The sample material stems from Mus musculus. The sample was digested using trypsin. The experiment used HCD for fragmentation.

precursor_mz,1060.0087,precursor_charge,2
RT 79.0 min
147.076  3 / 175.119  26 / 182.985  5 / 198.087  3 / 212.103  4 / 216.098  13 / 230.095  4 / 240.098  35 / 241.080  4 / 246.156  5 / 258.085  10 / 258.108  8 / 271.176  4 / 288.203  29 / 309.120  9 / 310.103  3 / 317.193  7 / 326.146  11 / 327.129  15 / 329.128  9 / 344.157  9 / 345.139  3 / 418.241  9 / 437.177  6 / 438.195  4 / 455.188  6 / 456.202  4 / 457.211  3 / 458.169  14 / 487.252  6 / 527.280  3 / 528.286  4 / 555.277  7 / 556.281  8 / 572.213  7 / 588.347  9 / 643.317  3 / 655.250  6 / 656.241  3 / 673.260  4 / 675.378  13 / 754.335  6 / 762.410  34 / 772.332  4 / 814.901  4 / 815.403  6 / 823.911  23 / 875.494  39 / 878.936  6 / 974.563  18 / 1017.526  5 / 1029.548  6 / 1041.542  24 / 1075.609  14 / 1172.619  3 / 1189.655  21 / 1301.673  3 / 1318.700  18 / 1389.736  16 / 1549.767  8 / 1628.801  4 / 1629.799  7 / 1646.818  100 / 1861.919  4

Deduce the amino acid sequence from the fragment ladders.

Precursor at m/z 1060.0087 and 2+, hence neutral mass 2118.003 Da.

With water plus a proton (19.018) as the starting point, the y ladder from the C-terminus reads:
y1 175.119: +156.101 = R
y2 246.156: +71.037 = A
y3 317.193: +71.037 = A
y4 418.241: +101.048 = T
y6 588.347: +170.106 = maybe A + V, or G + L/I; order not shown
y7 675.378: +87.031 = S
y8 762.410: +87.032 = S
y9 875.494: +113.084 = L/I
y10 974.563: +99.069 = V
y11 1075.609: +101.046 = T
y12 1189.655: +114.046 = N
y13 1318.700: +129.045 = E
y14 1389.736: +71.036 = A
y15 1549.767: +160.031 = C(+57.02)
y16 1646.818: +97.051 = P
y18 1861.919: +215.101 = maybe N + T, or Q + S; order not shown
Mass difference, last y ion to MH+: 257.09 = maybe C(+57.02) + P, or E + Q; order not shown

b series from the N-terminal end, starting value H+ (1.007):
b2 258.108: +257.101 = maybe A + W, or C(+57.02) + P, or E + Q; order not shown
b3 345.139: +87.031 = S

b 345.139 plus y 1646.818 differs from the neutral mass plus two protons by 128.06 = Q

Together the steps give [257.101]SQPC[Carbamidomethyl]AENTVLSS[170.106]TAAR, with each open stretch written as its mass. Leu and Ile weigh the same, so both are written L.

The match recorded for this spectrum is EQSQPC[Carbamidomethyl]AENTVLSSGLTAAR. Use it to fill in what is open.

Gap 257.101 -> EQ (257.101)
Gap 170.106 -> GL (170.106)
The whole peptide comes to 2118.001 Da, against 2118.003 measured.

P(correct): 99%
Ion assignments: 1646.818 -> y16; 875.494 -> y9; 240.098 -> b2-H2O; 762.410 -> y8; 175.119 -> y1; 823.911 -> y16 2+; 1189.655 -> y12; 1318.700 -> y13; 974.563 -> y10; 1389.736 -> y14; 327.129 -> b3-H2O; 458.169 -> internal-PC[Carbamidomethyl]AE; 1075.609 -> y11; 216.098 -> internal-QS; 675.378 -> y7; 326.146 -> internal-QSQ-H2O; 588.347 -> y6; 329.128 -> internal-PC[Carbamidomethyl]A; 418.241 -> y4; 344.157 -> internal-QSQ; 1549.767 -> y15; 258.108 -> b2; 572.213 -> internal-PC[Carbamidomethyl]AEN; 317.193 -> y3; 1629.799 -> y16-NH3; 455.188 -> b4-H2O; 878.936 -> y17-H2O 2+; 815.403 -> y16-NH3 2+; 246.156 -> y2; 1628.801 -> y16-H2O; 814.901 -> y16-H2O 2+; 241.080 -> b2-NH3; 1861.919 -> y18; 673.260 -> internal-PC[Carbamidomethyl]AENT; 345.139 -> b3; 1301.673 -> y13-NH3; 1172.619 -> y12-NH3; 198.087 -> internal-QS-H2O